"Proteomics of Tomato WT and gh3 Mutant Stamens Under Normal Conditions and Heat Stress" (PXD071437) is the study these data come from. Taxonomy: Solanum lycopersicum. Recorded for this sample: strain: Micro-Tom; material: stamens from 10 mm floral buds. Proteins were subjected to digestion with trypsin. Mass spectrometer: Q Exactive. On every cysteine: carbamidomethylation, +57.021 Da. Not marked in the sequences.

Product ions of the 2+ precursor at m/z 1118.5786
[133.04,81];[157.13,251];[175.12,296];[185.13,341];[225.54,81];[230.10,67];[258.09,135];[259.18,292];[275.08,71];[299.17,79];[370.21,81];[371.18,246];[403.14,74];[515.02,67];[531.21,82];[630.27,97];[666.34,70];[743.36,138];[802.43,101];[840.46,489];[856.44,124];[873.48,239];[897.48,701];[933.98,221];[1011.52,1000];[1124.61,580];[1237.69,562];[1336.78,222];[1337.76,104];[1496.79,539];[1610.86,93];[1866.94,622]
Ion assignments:
m/z 175.12: y1
m/z 840.46: y8
m/z 897.48: y9
m/z 1011.52: y10
m/z 1124.61: y11
m/z 1237.69: y12
m/z 1496.79: y14
m/z 1866.94: y17
m/z 933.98: y17(2+)
m/z 185.13: b2
m/z 370.21: b4
m/z 157.13: a2
m/z 230.10: PC-CO internal
m/z 258.09: PC internal
m/z 299.17: LGQ internal
m/z 371.18: PCL internal
m/z 531.21: PCLC internal
m/z 630.27: PCLCV internal
m/z 133.04: immonium C(cam)
Rank 1: ALGQPCLCVLINGPPISGVDR, probability 0.99
Modified residues: only the fixed ones
Molecular formula: C96H162N28O29S2
Calculated mass: 2235.1504 Da
Error: -3.5 ppm
Matched intensity: 79%
Bonds covered: 9 of 20
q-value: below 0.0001
Measured neutral mass: 2235.143 Da